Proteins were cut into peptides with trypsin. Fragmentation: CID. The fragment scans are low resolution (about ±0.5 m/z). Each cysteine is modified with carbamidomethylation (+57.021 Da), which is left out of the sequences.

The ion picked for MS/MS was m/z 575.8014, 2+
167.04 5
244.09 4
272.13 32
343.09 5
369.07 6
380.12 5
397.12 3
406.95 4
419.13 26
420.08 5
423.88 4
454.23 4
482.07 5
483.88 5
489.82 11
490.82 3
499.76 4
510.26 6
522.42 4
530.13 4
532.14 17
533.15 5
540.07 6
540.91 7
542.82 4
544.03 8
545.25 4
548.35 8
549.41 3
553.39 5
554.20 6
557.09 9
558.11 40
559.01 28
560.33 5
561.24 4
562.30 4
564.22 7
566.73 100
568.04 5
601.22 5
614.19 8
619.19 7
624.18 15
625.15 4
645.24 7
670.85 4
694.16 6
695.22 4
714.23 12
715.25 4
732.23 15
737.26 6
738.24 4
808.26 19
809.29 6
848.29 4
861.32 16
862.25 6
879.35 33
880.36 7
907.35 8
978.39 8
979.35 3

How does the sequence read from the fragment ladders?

From precursor m/z 575.8014 and charge 2+, the neutral mass comes to 1149.588 Da.

For the y series, read from the C-terminus and start from water plus a proton (19.018):
y2 272.13: +253.11 = tentatively P + R, order unknown
y3 419.13: +147.00 = maybe F, or M(+15.99)
y4 532.14: +113.01 = L/I
y5 645.24: +113.10 = L/I
y6 808.26: +163.02 = maybe Y
y7 907.35: +99.09 = V
y8 978.39: +71.04 = A
Going from the last y ion to the whole peptide (MH+): 172.21 = tentatively A + T, or D + G, order unknown

b fragments, read from the N-terminus, starting with one proton (1.007):
b(n) 244.09: +243.08 = tentatively D + K/Q, or E + N, or G + W, or R + S, order unknown
b(n) 343.09: +99.00 = V
b(n) 619.19: +276.10 = tentatively E + F, or E + M(+15.99), or L/I + Y, order unknown
b(n) 732.23: +113.04 = L/I
b(n) 879.35: +147.12 = maybe F, or M(+15.99)
Spacing between the final b ion and MH+ minus water: 253.23 = tentatively P + R, order unknown

That gives [gap 172.21]AV[gap 163.02]LL[gap 147.12][gap 253.11]; these steps do not settle the rest. L = Leu or Ile.

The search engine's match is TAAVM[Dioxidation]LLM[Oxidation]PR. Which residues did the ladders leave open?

The gap of 172.21 is TA, calculated 172.085.
The gap of 163.02 is M[Dioxidation], calculated 163.030.
The gap of 147.12 is M[Oxidation], calculated 147.035.
The gap of 253.11 is PR, calculated 253.154.
Calculated mass 1149.589 Da; observed 1149.588 Da.

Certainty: probable, 90%
Annotated peaks:
244.09,b3
272.13,y2
343.09,b4
419.13,y3
420.08,y3 isotope
489.82,y8++
532.14,y4
533.15,y4 isotope
566.73,prec-H2O++
601.22,b6-H2O
619.19,b6
645.24,y5
714.23,b7-H2O
715.25,b7-H2O isotope
732.23,b7
808.26,y6
809.29,y6 isotope
861.32,b8-H2O
862.25,b8-H2O isotope
879.35,b8
880.36,b8 isotope
907.35,y7
978.39,y8
979.35,y8 isotope